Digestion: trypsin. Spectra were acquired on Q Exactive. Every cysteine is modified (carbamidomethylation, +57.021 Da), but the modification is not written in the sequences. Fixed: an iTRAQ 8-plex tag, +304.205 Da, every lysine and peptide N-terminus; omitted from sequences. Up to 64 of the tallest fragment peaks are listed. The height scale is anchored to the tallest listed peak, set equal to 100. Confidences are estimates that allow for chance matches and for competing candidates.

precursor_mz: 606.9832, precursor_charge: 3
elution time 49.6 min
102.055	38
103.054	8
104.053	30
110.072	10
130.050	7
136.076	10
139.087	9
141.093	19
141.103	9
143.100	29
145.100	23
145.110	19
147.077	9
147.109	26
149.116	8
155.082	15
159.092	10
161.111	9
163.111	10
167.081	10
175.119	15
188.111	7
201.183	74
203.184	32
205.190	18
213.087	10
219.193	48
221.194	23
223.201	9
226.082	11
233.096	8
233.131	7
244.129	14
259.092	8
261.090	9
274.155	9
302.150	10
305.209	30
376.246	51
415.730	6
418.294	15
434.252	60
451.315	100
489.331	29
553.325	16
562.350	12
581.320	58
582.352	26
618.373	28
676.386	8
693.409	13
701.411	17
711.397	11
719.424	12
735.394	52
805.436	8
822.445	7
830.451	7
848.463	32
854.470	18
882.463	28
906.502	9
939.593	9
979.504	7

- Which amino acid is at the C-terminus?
  K, lysine.

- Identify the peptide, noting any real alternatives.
  ALETQ(+0.98)MEEMK - near certain

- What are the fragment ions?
  m/z 102.055: immonium E
m/z 104.053: immonium M
m/z 305.209: whole tag
m/z 376.246: b1
m/z 451.315: y1
m/z 489.331: b2
m/z 582.352: y2
m/z 618.373: b3
m/z 701.411: b4-H2O
m/z 711.397: y3
m/z 719.424: b4
m/z 830.451: b5-H2O
m/z 848.463: b5
m/z 979.504: b6

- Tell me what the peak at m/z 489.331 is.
  You are looking at b2 at m/z 489.331, which corresponds to the first 2 residues (AL), charge 1+.